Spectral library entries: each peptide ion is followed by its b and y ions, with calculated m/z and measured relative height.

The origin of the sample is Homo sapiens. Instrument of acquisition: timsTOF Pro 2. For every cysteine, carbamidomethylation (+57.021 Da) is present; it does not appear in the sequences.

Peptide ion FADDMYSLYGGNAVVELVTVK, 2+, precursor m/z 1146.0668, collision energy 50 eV
347.229; 53 "y3",
446.297; 47 "y4",
449.167; 52 "b4",
559.381; 58 "y5",
580.207; 78 "b5",
688.424; 35 "y6",
743.271; 41 "b6",
787.492; 100 "y7",
830.303; 68 "b7",
886.561; 24 "y8",
943.387; 52 "b8",
957.598; 35 "y9",
1071.641; 29 "y10",
1106.450; 63 "b9",
1128.662; 40 "y11",
1163.471; 35 "b10",
1185.684; 39 "y12",
1334.536; 17 "b12",
1348.747; 26 "y13",
1548.863; 34 "y15"

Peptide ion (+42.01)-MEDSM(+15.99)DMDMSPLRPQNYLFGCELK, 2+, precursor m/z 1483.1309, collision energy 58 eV
549.270; 100 "y4",
606.292; 37 "y5",
753.360; 51 "y6",
866.444; 50 "y7",
1029.507; 23 "y8"

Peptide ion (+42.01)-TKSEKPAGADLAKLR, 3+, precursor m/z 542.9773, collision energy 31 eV
358.227; 71 "y6²⁺",
416.298; 45 "y3",
487.335; 71 "y4",
570.348; 58 "y11²⁺",
678.386; 53 "y13²⁺",
715.446; 77 "y6",
726.906; 100 "b14²⁺",
742.433; 65 "y14²⁺",
912.479; 24 "b9"

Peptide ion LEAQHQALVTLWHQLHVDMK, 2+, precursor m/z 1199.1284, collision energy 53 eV
393.180; 31 "y3",
442.230; 43 "b4",
492.249; 42 "y4",
579.289; 18 "b5",
629.308; 64 "y5",
707.347; 52 "b6",
742.392; 100 "y6",
778.384; 32 "b7",
870.450; 45 "y7",
891.468; 26 "b8",
990.537; 23 "b9",
1007.509; 64 "y8",
1091.584; 28 "b10",
1193.588; 43 "y9",
1390.748; 42 "b12",
1407.720; 31 "y11",
1690.910; 24 "y14"

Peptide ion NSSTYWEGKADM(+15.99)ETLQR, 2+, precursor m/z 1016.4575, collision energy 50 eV
303.178; 100 "y2",
868.347; 45 "b7",
908.414; 70 "y7",
979.451; 41 "y8",
1239.528; 45 "b11"

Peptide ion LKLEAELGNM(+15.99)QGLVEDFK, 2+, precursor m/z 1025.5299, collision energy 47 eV
294.181; 41 "y2",
355.270; 44 "b3",
409.208; 35 "y3",
484.313; 54 "b4",
538.251; 44 "y4",
555.350; 49 "b5",
637.319; 53 "y5",
684.393; 54 "b6",
750.403; 47 "y6",
797.477; 100 "b7",
807.425; 37 "y7",
854.498; 39 "b8",
935.483; 36 "y8",
968.541; 56 "b9",
1082.519; 34 "y9",
1115.577; 44 "b10",
1196.562; 82 "y10",
1243.635; 6 "b11",
1253.583; 34 "y11",
1366.667; 46 "y12",
1495.710; 39 "y13",
1641.852; 33 "b15"

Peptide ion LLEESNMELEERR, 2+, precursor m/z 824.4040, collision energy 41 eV
356.218; 93 "b3",
485.261; 28 "b4",
589.305; 33 "y4",
686.336; 50 "b6",
817.376; 43 "b7",
831.432; 66 "y6",
962.472; 87 "y7",
1163.547; 66 "y9",
1292.590; 100 "y10",
1421.633; 66 "y11",
1534.717; 33 "y12"

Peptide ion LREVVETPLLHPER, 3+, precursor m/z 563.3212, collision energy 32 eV
401.214; 84 "y3",
431.251; 15 "y7²⁺",
481.775; 47 "y8²⁺",
498.303; 26 "b4",
519.303; 55 "b9²⁺",
538.273; 42 "y4",
597.372; 37 "b5",
644.375; 36 "b11²⁺",
651.357; 37 "y5",
726.414; 25 "b6",
764.441; 84 "y6",
827.462; 100 "b7",
861.494; 33 "y7",
962.542; 23 "y8",
1037.599; 37 "b9",
1091.584; 43 "y9",
1150.683; 5 "b10"

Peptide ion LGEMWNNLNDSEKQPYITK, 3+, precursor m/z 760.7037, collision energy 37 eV
248.160; 31 "y2",
300.155; 49 "b3",
361.245; 41 "y3",
431.196; 27 "b4",
439.261; 24 "y7²⁺",
524.308; 16 "y4",
547.298; 36 "y9²⁺",
604.812; 42 "y10²⁺",
617.275; 45 "b5",
621.361; 62 "y5",
661.833; 49 "y11²⁺",
718.375; 9 "y12²⁺",
731.318; 29 "b6",
749.419; 14 "y6",
766.346; 21 "b13²⁺",
775.396; 37 "y13²⁺",
830.375; 36 "b14²⁺",
832.418; 96 "y14²⁺",
877.514; 26 "y7",
925.458; 100 "y15²⁺",
960.433; 19 "b16²⁺",
990.978; 43 "y16²⁺",
1006.557; 19 "y8",
1055.499; 41 "y17²⁺",
1067.499; 35 "b18²⁺",
1072.488; 15 "b9",
1084.010; 12 "y18²⁺",
1093.589; 24 "y9",
1187.515; 23 "b10",
1208.616; 14 "y10",
1322.659; 26 "y11",
1435.743; 27 "y12"

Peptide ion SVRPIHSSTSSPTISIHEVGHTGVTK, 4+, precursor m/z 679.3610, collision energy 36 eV
248.160; 8 "y2",
404.250; 69 "y4",
440.262; 69 "b4",
526.778; 100 "b10²⁺",
553.346; 50 "b5",
642.357; 41 "y6",
690.405; 77 "b6",
798.447; 21 "y8",
831.944; 47 "y16²⁺",
864.469; 58 "b8",
875.460; 86 "y17²⁺",
927.489; 29 "y9",
969.500; 55 "y19²⁺",
1052.548; 52 "b10",
1064.548; 37 "y10",
1264.664; 59 "y12"

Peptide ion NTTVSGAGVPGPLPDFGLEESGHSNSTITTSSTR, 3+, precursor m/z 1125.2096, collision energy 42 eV
631.305; 52 "b7",
688.326; 97 "b8",
787.394; 96 "b9",
1112.012; 62 "y21²⁺",
1245.591; 39 "y24²⁺",
1294.117; 100 "y25²⁺",
1372.162; 59 "y27²⁺"

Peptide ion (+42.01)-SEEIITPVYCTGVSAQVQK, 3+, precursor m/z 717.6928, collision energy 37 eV
388.135; 82 "b3",
501.219; 21 "b4",
502.298; 34 "y4",
660.367; 9 "y6",
718.864; 100 "y13²⁺",
759.436; 55 "y7",
816.457; 60 "y8",
917.505; 8 "y9"

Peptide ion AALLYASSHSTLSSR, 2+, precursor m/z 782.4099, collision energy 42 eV
603.350; 56 "b6",
650.347; 67 "y6",
690.382; 53 "b7",
787.406; 44 "y7",
874.438; 88 "y8",
961.470; 57 "y9",
1032.507; 100 "y10",
1195.570; 90 "y11",
1308.654; 45 "y12"

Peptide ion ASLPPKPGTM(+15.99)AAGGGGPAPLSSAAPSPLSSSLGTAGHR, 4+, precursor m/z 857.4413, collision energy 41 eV
369.199; 73 "y3",
440.236; 78 "y4",
534.281; 100 "b11²⁺",
541.284; 42 "y5",
569.800; 75 "b12²⁺",
591.815; 86 "y12²⁺",
594.361; 68 "b6",
598.306; 74 "y6",
598.311; 58 "b13²⁺",
626.821; 54 "b14²⁺",
683.843; 58 "b16²⁺",
683.857; 76 "y14²⁺",
711.390; 33 "y7",
719.376; 92 "y15²⁺",
767.888; 56 "b18²⁺",
798.410; 54 "y17²⁺",
798.422; 65 "y8",
816.414; 7 "b19²⁺",
841.926; 67 "y18²⁺",
849.483; 37 "b9",
885.454; 98 "y9",
898.469; 57 "y19²⁺",
916.472; 60 "b21²⁺",
946.995; 55 "y20²⁺",
972.486; 47 "y10",
982.513; 44 "y21²⁺",
996.518; 54 "b10",
1031.025; 66 "b24²⁺",
1031.040; 63 "y22²⁺",
1059.551; 52 "y23²⁺",
1067.555; 71 "b11",
1116.572; 57 "y25²⁺",
1123.068; 7 "b26²⁺",
1145.083; 50 "y26²⁺",
1171.594; 53 "b27²⁺",
1180.601; 52 "y27²⁺",
1182.623; 76 "y12",
1195.614; 15 "b13",
1252.635; 47 "b14",
1309.657; 59 "b15",
1366.678; 32 "b16",
1366.707; 31 "y14",
1508.782; 7 "y16"